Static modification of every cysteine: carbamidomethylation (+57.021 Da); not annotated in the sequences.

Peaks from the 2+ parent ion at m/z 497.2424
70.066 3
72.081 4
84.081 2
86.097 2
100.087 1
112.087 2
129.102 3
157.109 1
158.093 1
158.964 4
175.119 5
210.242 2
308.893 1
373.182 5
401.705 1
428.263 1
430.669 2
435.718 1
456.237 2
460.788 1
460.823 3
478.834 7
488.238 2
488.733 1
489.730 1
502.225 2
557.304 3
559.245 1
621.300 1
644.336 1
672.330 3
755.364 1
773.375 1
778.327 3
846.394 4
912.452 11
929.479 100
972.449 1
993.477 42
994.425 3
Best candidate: RTDEGLM(ox)R (90%)
Molecular formula: C38H68N14O15S
Calculated mass: 992.4709 Da
Mass error: -0.7 ppm
Explained intensity: 32%
Cleavages seen: 5 of 7
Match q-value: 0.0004
Protein match: Peptide/opine/nickel ABC uptake transporter, permease protein (dppC, A0A060HKX8)
Residues: 307-314
Fragment assignments: 175.119 [y1 +R]; 621.300 [y5]; 373.182 [b3 +RTD]; 502.225 [b4 +E]; 559.245 [b5 +G]; 672.330 [b6 +L]; 157.109 [y1-H2O]; 158.093 [y1-NH3]; 428.263 [y4-CH4SO]; 557.304 [y5-CH4SO]; 773.375 [y7-CH4SO]; 755.364 [b7-CH4SO]; 644.336 [a6]; 488.238 [precursor-H2O++]; 488.733 [precursor-NH3++]; 993.477 [precursor]; 86.097 [L/I immonium]; 112.087 [R-NH3 immonium]

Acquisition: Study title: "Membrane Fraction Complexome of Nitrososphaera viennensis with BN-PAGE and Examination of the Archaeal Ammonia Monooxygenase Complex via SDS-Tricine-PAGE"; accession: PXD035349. Organism(s): Nitrososphaera viennensis EN76. Experimental condition: strain: EN76; material: membrane fraction; medium: freshwater medium with ammonium chloride and pyruvate; setting: continuous bioreactor culture; extract: n-dodecyl-beta-D-maltoside solubilised membrane proteins, gel bands. The protease used was trypsin. MS instrument: Q Exactive HF. These are deconvoluted peaks, so an ion of higher charge, the precursor included, can appear at its 1+ m/z.